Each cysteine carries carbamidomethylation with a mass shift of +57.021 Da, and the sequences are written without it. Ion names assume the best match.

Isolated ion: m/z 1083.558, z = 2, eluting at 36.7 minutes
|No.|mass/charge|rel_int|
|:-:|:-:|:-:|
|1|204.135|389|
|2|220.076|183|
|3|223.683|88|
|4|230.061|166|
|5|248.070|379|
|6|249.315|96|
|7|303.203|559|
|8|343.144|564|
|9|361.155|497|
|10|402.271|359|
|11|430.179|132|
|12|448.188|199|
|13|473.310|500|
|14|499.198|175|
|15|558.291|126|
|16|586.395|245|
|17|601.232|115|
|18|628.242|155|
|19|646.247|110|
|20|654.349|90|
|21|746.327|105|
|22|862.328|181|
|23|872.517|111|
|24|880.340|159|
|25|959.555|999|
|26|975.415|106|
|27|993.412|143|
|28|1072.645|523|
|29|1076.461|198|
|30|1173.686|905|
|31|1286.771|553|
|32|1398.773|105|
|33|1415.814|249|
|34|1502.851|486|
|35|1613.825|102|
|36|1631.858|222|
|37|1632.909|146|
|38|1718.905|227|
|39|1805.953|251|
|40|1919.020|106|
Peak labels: y2 (204.135); a2 (220.076); b2-H2O (230.061); b2 (248.070); y3 (303.203); b3-H2O (343.144); b3 (361.155); y4 (402.271); b4-H2O (430.179); b4 (448.188); y5 (473.310); y6 (586.395); b6-H2O (646.247); b8-H2O (862.328); y9 (872.517); b8 (880.340); y10 (959.555); b9-H2O (975.415); y11 (1072.645); b10-H2O (1076.461); y12 (1173.686); y13 (1286.771); y14 (1415.814); y15 (1502.851); y18 (1805.953)
Ranked matches:
* CSLSSESELTISNTALAVVGK: 0.99
Chemical formula: C90H156N24O35S; Calculated mass: 2165.0886 Da; Intensity explained: 82%

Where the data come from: Experimental condition: organism: Plasmodium falciparum; strain: NF54; extract: streptavidin pull-down of biotinylated proteins; method: nanoLC-MS/MS Orbitrap Exploris 480 DDA positive mode. The digest was prepared with trypsin. Frag. method: HCD.